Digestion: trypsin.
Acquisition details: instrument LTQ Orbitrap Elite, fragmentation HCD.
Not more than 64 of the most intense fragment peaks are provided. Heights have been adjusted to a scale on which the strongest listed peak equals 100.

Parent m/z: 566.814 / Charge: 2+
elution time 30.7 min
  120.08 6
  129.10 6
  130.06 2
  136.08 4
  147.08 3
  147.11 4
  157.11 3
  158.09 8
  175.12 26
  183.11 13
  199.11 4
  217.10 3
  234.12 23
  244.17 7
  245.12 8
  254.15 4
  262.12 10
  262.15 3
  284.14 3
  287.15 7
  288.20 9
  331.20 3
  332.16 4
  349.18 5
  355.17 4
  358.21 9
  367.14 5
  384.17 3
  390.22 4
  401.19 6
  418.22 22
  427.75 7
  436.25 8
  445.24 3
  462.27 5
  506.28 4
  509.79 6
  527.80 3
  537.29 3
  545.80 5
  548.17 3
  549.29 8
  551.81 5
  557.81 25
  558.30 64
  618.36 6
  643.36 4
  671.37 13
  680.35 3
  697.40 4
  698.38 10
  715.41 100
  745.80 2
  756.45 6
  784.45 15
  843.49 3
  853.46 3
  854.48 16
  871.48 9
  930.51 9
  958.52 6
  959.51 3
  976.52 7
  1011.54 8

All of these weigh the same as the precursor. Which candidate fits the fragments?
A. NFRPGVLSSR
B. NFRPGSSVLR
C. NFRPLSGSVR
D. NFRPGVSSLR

Final answer: A, NFRPGVLSSR. Ion types: b and y; matched: 15 for A, 10 for B, 9 for C and 12 for D.

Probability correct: 99%
Peak labels: 120.08: imm. F; 157.11: y1-H2O; 158.09: y1-NH3; 175.12: y1; 234.12: a2; 245.12: y2-NH3; 254.15: internal PGV; 262.12: b2; 262.15: y2; 332.16: y3-NH3; 349.18: y3; 358.21: y7++; 390.22: a3; 401.19: b3-NH3; 418.22: b3; 427.75: y8-NH3++; 436.25: y8++; 445.24: y4-NH3; 462.27: y4; 509.79: y9++; 557.81: precursor-H2O++; 558.30: precursor-NH3++; 618.36: y6; 671.37: b6; 697.40: y7-H2O; 698.38: y7-NH3; 715.41: y7; 756.45: a7; 784.45: b7; 853.46: b8-H2O; 854.48: y8-NH3; 871.48: b8; 930.51: a9; 958.52: b9